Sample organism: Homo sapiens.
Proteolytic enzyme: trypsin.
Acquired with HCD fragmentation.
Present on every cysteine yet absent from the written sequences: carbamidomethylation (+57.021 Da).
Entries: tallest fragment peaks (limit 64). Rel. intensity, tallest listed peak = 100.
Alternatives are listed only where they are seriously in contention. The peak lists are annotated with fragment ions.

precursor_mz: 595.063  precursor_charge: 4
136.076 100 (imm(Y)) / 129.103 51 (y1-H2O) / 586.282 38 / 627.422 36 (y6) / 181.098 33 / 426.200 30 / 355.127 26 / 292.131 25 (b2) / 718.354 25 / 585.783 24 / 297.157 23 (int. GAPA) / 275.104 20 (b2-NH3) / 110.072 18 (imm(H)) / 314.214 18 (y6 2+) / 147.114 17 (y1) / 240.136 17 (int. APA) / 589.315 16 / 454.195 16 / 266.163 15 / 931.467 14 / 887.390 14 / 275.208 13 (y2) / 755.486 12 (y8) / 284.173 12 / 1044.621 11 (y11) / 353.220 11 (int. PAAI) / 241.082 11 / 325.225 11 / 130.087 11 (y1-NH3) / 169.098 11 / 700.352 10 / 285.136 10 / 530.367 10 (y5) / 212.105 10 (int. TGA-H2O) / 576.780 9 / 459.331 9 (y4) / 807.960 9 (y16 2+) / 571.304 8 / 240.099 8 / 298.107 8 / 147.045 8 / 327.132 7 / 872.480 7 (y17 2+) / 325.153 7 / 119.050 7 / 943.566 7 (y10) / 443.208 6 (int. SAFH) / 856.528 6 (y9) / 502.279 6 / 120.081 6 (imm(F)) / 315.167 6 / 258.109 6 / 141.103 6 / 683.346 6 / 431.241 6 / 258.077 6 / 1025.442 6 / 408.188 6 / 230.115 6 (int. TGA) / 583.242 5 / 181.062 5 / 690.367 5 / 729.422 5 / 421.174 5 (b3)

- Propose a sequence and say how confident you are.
  YQEGGVESAFHKTSTGAPAAIKK
Certainty: firm
Competing matches: none in contention

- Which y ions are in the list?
  y1, y2, y4, y5, y6, y8, y9, y10, y11, y16 and y17.

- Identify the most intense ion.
  What appears at m/z 136.076 is imm(Y), namely the immonium ion of tyrosine.

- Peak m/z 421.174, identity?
  m/z 421.174: b3, the first 3 residues (YQE), charge 1+.

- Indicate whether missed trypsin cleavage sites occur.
  Cleavage was missed after K12 and K22, for a total of 2.